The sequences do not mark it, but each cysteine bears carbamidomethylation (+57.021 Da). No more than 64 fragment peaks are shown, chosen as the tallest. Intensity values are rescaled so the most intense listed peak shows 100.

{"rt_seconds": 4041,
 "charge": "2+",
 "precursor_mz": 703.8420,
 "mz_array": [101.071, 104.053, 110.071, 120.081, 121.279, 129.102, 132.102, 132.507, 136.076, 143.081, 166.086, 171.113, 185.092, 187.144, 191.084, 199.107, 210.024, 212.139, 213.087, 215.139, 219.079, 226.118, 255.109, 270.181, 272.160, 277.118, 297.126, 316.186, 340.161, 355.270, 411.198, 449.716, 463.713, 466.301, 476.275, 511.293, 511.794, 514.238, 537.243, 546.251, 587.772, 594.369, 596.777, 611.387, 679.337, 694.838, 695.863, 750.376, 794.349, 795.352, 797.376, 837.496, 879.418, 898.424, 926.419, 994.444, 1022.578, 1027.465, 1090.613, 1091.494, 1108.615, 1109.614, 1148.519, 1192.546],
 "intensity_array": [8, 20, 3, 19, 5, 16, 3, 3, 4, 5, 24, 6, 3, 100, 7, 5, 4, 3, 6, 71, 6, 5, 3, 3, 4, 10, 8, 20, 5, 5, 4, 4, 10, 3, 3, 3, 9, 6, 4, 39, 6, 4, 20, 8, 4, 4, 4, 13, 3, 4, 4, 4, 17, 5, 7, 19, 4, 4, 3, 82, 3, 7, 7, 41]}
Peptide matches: {"TITPDEARVEEF": "very strong"}
Modified residues: none; Formula: C61H95N15O23; Mass error: -2.2 ppm; Explained intensity: 69%; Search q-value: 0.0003; Protein match: Isocitrate dehydrogenase [NADP], mitochondrial (IDH2, P48735); Observed mass: 1405.669 Da; Termini: one end was not made by the enzyme; Residues whose order the peaks leave open: T1-I2, R8-E11
Peaks accounted for: 166.086 is y1 | 679.337 is y5 | 750.376 is y6 | 879.418 is y7 | 994.444 is y8 | 1091.494 is y9 | 546.251 is y9++ | 1192.546 is y10 | 596.777 is y10++ | 215.139 is b2 | 316.186 is b3 | 277.118 is y2-H2O | 537.243 is y9-H2O++ | 587.772 is y10-H2O++ | 187.144 is a2 | 694.838 is p-H2O++ | 171.113 is int(TP-CO) | 185.092 is int(PD-CO) | 199.107 is int(TP) | 213.087 is int(PD) | 120.081 is Imm-F

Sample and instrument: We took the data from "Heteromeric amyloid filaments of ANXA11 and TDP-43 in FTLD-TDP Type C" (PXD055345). The sample analysed here came from Homo sapiens. Conditions of this sample: material: prefrontal cortex, sarkosyl-insoluble filament extract; clinical group: FTLD-TDP type C; extract: sarkosyl-insoluble, chymotrypsin digest; fraction: 1. Protease: chymotrypsin. The mass spectrometer used was Q Exactive Plus, with HCD as the fragmentation method.